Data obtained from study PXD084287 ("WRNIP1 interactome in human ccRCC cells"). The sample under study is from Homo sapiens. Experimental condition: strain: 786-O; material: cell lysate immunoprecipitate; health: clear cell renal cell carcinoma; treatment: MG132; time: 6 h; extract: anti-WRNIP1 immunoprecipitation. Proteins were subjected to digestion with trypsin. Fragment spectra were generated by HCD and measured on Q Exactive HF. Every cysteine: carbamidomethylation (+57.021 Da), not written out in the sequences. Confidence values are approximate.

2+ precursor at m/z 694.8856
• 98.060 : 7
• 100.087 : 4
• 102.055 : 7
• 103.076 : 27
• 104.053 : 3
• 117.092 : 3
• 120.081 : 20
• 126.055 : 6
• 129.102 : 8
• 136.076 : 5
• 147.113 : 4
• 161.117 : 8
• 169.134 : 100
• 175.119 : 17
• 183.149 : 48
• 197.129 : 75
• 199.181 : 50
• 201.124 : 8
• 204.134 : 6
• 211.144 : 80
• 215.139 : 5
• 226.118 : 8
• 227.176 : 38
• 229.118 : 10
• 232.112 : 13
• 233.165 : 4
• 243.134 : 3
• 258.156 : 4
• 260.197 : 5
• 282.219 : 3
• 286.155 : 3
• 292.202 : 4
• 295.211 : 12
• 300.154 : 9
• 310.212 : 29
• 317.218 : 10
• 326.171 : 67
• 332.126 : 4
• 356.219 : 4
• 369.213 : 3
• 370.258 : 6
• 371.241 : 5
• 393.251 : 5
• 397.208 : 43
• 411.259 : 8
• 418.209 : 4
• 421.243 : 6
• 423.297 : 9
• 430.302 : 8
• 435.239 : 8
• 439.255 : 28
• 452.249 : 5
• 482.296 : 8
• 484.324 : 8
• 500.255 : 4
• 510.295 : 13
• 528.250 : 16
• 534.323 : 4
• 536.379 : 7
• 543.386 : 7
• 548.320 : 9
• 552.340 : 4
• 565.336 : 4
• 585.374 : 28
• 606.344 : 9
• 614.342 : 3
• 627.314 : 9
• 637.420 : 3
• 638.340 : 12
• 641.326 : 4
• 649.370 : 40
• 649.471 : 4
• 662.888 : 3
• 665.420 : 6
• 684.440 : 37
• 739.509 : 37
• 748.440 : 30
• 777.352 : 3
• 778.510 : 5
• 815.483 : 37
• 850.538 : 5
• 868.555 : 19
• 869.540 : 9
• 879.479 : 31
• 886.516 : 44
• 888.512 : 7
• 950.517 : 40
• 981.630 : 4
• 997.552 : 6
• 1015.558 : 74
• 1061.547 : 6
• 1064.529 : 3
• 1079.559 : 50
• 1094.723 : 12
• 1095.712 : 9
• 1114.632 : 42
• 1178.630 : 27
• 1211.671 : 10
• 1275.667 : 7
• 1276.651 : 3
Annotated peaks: y(1)+ +R (175.119); y(3)+ +LM(ox) (435.239); y(4)+ +I (548.320); y(5)+ +T (649.370); y(6)+ +V (748.440); y(7)+ +M (879.479); y(8)+ +A (950.517); y(9)+ +E (1079.559); y(10)+ +V (1178.630); y(11)++ +P (638.340); b(2)+ +LP (211.144); b(3)+ +V (310.212); b(4)+ +E (439.255); b(5)+ +A (510.295); y(2)-CH4SO+ (258.156); y(3)-CH4SO+ (371.241); y(3)-NH3+ (418.209); y(4)-CH4SO+ (484.324); y(5)-CH4SO+ (585.374); y(6)-CH4SO+ (684.440); y(7)-CH4SO+ (815.483); y(8)-CH4SO+ (886.516); y(9)-CH4SO+ (1015.558); y(9)-H2O+ (1061.547); y(10)-CH4SO+ (1114.632); y(11)-CH4SO++ (606.344); b(3)-H2O+ (292.202); b(4)-H2O+ (421.243); a(2)+ (183.149); a(3)+ (282.219); a(4)+ (411.259); a(5)+ (482.296); p-CH4SO++ (662.888); internal-VEA (300.154); internal-PVE (326.171); internal-EAM (332.126); internal-PVEA (397.208); internal-PVEAM (528.250); internal-PVEAMV (627.314); imm E (102.055); imm M (104.053)
Hits:
#1 LPVEAMVTILM(ox)R (99%)
Modifications: oxidation on M11
Explained intensity: 59%
Backbone bonds with an ion: 10 of 11
Observed mass: 1387.757 Da
Stretches of unproven order: L10-M11